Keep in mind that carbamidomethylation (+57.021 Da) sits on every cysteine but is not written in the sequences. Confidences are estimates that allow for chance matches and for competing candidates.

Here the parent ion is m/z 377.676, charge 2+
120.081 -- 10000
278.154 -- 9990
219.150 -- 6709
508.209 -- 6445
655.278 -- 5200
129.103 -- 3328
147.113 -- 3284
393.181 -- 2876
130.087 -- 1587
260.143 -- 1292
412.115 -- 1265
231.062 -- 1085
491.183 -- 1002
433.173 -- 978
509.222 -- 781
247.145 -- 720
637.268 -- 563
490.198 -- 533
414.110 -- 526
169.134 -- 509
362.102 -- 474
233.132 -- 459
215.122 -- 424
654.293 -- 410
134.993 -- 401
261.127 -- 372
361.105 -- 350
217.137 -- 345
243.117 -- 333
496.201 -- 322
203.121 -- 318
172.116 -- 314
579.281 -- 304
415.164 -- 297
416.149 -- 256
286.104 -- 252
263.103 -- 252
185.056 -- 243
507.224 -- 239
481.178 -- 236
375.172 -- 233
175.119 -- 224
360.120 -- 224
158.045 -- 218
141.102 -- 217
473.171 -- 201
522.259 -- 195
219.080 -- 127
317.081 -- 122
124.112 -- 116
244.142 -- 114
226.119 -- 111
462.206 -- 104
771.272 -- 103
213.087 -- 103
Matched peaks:
y1 147.113
y2 278.154
y3 393.181
y4 508.209
y5 655.278
b2 247.145
y1-H2O 129.103
y1-NH3 130.087
y2-H2O 260.143
y2-NH3 261.127
y3-H2O 375.172
y4-H2O 490.198
y4-NH3 491.183
y5-H2O 637.268
a2 219.150
internal-N(deam)D 231.062
internal-FN(deam) 263.103
internal-N(deam)DM 362.102
imm. F 120.081
Match: VFN(deam)DMK
Match confidence: almost certain, 99%
Elemental formula: C33H51N7O11S | Explained intensity: 83% | Cleavages seen: 5 of 5 | Neutral mass: 753.337 Da

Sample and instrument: This sample is of Homo sapiens origin. Digestion of the proteins employed trypsin. Fragmentation method: HCD.